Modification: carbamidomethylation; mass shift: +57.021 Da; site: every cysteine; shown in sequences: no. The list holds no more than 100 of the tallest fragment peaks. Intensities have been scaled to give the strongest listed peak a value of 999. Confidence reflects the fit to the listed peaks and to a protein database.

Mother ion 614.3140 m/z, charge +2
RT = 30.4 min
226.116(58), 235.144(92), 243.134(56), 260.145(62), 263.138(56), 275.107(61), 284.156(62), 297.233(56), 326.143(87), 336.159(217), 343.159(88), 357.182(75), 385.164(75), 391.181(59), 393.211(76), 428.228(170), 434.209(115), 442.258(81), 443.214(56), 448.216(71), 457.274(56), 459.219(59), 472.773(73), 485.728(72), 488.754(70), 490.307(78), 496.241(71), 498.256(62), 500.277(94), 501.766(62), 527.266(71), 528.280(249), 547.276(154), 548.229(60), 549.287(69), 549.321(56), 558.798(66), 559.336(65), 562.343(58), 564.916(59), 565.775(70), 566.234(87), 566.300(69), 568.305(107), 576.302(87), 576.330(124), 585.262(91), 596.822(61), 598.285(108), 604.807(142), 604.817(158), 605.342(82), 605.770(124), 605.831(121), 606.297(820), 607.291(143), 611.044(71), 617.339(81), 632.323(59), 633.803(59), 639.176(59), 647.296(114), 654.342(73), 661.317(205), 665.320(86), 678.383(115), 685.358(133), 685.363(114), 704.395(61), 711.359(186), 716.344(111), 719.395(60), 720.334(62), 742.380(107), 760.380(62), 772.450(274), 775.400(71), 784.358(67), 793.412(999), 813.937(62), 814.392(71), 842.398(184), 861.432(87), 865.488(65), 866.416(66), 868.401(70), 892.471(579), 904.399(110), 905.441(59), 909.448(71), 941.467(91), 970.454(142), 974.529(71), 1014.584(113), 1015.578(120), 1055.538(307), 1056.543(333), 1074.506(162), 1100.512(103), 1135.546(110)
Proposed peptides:
* TAYVDTSVLMK | near certain
Formula: C54H90N12O18S
Calculated monoisotopic mass: 1226.6217 Da
Precursor error: -6.7 ppm
Cleavages seen: 5 of 10
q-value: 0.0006
Neutral mass: 1226.613 Da
Order not shown by the fragments: T1-A2, T6-S7, V8-K11
Annotation:
336.159	b3
490.307	y4
528.280	y9(2+)
559.336	y5-H2O
678.383	y6
720.334	b7-H2O
775.400	y7-H2O
793.412	y7
892.471	y8
1055.538	y9
1056.543	y9 iso1

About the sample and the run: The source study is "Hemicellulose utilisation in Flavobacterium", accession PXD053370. The sample under study is from Flavobacterium sp. F52. Conditions of this sample: material: whole cells; medium: minimal A medium with glucose. The proteins underwent trypsin digestion. Instrument used: Orbitrap Fusion.